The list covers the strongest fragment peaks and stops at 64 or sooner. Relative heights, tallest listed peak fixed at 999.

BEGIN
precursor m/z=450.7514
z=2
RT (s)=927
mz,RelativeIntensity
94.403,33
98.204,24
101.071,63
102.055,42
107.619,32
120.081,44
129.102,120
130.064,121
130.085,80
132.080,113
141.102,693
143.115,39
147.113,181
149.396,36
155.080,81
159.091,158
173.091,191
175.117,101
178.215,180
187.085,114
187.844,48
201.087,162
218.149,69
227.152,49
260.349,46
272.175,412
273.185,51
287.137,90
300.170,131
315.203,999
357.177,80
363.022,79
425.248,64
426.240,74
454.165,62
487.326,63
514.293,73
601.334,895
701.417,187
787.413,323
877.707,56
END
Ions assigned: y1 = 147.113, y2 = 218.149, y3 = 315.203, y5 = 514.293, y6 = 601.334, y7 = 787.413, b2 = 300.170, y1-H2O = 129.102, y1-NH3 = 130.085, y4-H2O = 425.248, y4-NH3 = 426.240, a2 = 272.175, int. SAQ = 287.137, immonium Q = 101.071, immonium W = 159.091
Proposed peptide: LWSAQPAK, very strong, 99%
Chemical formula: C42H65N11O11
Monoisotopic mass: 899.4865 Da
Explained intensity: 58%
Protein: Uncharacterized protein (I4F81_011762, A0ACC3CG76)
Protein positions: 280-287
Precursor neutral mass: 899.488 Da
Order not fixed by the main ion series: A4-Q5

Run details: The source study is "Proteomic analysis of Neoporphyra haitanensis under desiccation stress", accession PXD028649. Sample from Pyropia haitanensis. The sample: material: thalli; treatment: desiccation to 5% relative water content. Digested with trypsin. Fragmentation by HCD; spectra measured on Orbitrap Fusion Lumos.